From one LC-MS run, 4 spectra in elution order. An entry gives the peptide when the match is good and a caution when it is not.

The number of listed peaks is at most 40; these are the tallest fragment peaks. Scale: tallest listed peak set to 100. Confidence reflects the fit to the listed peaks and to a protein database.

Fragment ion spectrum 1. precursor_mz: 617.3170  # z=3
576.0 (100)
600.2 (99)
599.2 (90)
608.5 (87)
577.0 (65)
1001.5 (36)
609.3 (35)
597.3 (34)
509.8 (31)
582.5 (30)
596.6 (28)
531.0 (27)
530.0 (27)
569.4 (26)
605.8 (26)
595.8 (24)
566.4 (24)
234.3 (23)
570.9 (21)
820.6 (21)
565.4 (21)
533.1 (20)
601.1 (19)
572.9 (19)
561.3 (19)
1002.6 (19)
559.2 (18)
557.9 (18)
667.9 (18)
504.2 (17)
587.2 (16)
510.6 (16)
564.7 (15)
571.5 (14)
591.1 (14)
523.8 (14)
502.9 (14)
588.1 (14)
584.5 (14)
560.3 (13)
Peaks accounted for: b5 (582.5)
Likeliest peptide: HC(cam)VKGVTEAHVDQKNK (confidence 0.60); else another sequence or form (confidence 0.40)
Observed mass: 1848.929 Da

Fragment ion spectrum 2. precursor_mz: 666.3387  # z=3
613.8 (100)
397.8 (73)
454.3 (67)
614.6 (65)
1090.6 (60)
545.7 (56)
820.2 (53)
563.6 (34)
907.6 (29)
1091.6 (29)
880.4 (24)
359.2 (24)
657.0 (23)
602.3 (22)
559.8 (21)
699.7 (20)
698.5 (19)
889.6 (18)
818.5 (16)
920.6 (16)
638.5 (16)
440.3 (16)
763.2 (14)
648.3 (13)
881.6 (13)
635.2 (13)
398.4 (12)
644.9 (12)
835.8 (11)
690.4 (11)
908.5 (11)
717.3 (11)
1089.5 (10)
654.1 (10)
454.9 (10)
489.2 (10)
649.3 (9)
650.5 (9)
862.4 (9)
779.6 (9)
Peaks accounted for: b6++ (397.8); b7++ (454.3); y9 (1090.6); y9++ (545.7); b13++ (820.2); b7 (907.6); y9 isotope (1091.6); y7 (880.4); y3 (359.2); y5 (602.3); b11++ (698.5); b7-H2O (889.6); b5-H2O (648.3); y7 isotope (881.6); b7 isotope (908.5); y6 (717.3); y7-H2O (862.4)
Likeliest peptide: RQLMHQLPIYDQDPSR (confidence 0.99)
Matched intensity: 53% | Protein: LIM and cysteine-rich domains protein 1 (Lmcd1, Q8VEE1) | Observed mass: 1995.994 Da

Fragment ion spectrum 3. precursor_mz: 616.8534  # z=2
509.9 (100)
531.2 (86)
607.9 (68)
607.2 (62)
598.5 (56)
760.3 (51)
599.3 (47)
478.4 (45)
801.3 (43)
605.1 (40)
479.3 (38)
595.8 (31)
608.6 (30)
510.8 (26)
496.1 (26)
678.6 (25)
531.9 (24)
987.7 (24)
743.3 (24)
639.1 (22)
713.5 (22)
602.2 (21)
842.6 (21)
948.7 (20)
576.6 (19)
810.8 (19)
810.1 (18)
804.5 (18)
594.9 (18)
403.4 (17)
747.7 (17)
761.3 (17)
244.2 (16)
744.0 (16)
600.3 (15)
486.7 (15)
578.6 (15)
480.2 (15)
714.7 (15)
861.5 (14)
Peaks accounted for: nothing assigned
Likeliest peptide: no reliable match
Observed mass: 1231.692 Da

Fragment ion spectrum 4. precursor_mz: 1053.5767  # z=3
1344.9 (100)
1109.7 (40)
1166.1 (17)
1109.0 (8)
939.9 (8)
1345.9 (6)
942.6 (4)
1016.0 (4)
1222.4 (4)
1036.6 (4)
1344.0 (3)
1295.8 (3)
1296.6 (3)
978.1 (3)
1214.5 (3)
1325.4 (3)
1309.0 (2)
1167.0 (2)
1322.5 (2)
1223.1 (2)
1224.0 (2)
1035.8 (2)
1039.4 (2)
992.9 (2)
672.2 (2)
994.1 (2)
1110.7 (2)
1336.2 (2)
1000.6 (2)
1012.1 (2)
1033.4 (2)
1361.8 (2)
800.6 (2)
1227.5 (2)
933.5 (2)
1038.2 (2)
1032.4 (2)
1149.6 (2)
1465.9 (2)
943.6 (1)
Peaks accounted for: y22++ (1166.1); y21++ (1109.0); b8 (942.6); y23++ (1222.4); y24++ (1295.8); b9 (1039.4); b8 isotope (943.6)
Likeliest peptide: DLDKPFLLPVESVYSIPGRGTVVTGTLER (confidence 0.90)
Matched intensity: 16% | Protein: Elongation factor Tu, mitochondrial (Tufm, Q8BFR5) | Observed mass: 3157.708 Da

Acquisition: Sample source (organism): Mus musculus. Enzyme used for proteolysis: trypsin. Spectra were acquired by CID fragmentation; the instrument was LTQ Orbitrap Elite. Fragments were measured at unit resolution, so match them within 0.5 m/z.